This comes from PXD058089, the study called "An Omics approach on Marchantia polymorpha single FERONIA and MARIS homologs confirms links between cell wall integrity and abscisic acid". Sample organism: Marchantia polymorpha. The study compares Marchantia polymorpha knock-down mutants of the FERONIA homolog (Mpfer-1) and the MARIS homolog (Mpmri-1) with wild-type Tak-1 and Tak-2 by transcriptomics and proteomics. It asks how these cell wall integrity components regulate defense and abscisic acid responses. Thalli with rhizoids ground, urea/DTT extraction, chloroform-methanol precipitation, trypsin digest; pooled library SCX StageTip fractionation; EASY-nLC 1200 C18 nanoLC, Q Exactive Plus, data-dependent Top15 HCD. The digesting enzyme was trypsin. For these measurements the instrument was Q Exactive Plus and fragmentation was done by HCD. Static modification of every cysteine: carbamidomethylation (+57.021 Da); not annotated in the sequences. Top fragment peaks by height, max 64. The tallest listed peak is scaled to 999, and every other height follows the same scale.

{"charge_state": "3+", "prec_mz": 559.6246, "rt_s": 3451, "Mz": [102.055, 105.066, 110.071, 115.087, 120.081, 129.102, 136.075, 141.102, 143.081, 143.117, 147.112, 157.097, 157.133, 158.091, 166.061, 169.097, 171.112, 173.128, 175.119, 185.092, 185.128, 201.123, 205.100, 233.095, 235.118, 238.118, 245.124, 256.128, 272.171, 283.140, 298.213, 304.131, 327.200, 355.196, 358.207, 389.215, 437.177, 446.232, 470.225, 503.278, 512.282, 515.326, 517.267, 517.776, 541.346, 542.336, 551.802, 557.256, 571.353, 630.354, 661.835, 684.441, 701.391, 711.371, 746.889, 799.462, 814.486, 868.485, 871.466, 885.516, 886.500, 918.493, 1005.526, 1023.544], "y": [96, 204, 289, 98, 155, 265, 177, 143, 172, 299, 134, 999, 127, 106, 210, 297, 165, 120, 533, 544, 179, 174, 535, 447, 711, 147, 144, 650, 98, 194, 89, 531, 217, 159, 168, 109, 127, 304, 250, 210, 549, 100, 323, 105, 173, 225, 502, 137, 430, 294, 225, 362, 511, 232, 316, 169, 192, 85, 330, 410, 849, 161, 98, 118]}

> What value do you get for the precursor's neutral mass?
Using (m/z − 1.00728) × 3, the mass is 1675.852 Da.

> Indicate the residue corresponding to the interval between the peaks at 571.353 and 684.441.
A gap of 113.088 fits leucine or isoleucine (L/I), residue mass 113.084.

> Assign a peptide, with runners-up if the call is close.
SPAVSDPHSDLPTVVR (secure)

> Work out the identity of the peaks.
| m/z | ion |
|---|---|
| 157.097 | a2+ |
| 886.500 | y8+ |
| 235.118 | int PH |
| 256.128 | b3+ |
| 512.282 | y9++ |
| 185.092 | b2+ |
| 175.119 | y1+ |
| 551.802 | y10-H2O++ |
| 571.353 | y5+ |
| 684.441 | y6+ |
| 746.889 | y14++ |
| 143.117 | int AV-CO |
| 169.097 | int PA |
| 110.071 | imm(H) |
| 470.225 | int PAVSD |
| 711.371 | y13++ |
| 661.835 | y12++ |
| 327.200 | a4+ |
| 503.278 | y9-H2O++ |
| 201.123 | int TV |
| 799.462 | y7+ |
| 171.112 | int AV |
| 355.196 | b4+ |
| 238.118 | b3-H2O+ |
| 141.102 | int PA-CO |
| 557.256 | b6+ |
| 437.177 | int SDPH |
| 173.128 | int TV-CO |
| 1023.544 | y9+ |
| 158.091 | y1-NH3+ |
| 868.485 | y8-H2O+ |